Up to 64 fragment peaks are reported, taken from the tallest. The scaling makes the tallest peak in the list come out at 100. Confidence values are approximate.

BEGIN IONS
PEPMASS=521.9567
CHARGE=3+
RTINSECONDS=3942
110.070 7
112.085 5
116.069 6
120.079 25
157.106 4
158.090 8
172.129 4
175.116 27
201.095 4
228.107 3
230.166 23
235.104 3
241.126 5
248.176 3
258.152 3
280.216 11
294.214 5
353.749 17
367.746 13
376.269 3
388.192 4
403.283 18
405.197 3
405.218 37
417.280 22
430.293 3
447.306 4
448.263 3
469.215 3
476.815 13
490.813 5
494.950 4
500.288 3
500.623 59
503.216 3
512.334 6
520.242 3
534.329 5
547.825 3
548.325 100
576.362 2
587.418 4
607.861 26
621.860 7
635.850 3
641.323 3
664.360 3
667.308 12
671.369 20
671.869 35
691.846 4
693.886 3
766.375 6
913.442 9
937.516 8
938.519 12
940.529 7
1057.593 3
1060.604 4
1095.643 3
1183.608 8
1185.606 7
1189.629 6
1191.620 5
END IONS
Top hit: (+229.16)-K(+229.16)FVFDFM(+15.99)R
Confidence: 99%
PTMs: a TMT 6/10/11-plex tag on the N-terminus, a TMT 6/10/11-plex tag on K1 and oxidation on M7
Calculated mass: 1562.8685 Da
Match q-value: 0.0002
Protein match: WD repeat and FYVE domain-containing protein 3 (Wdfy3, Q6VNB8)
Location: 1960-1967
Measured neutral mass: 1562.848 Da
Residues the ladder does not order: none
Matched peaks:
mz,ion
548.33,b5++
500.62,p-CH4SO+++
405.22,y3-CH4SO
175.12,y1
120.08,imm F
230.17,intact tag
417.28,b3++
367.75,b2++
667.31,y5-CH4SO
913.44,y7-CH4SO
158.09,y1-NH3
621.86,b6++
766.38,y6-CH4SO
490.81,b4++
112.09,imm R-NH3
294.21,b1++
587.42,b1
157.11,y1-H2O
520.24,y4-CH4SO
469.22,y3
1095.64,b5
258.15,y2-CH4SO

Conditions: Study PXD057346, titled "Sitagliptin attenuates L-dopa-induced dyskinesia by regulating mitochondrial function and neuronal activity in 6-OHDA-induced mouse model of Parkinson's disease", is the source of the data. Sampled organism(s): Mus musculus. The digesting enzyme was trypsin. The fragmentation method was HCD, and the measurements were made on Orbitrap Exploris 240.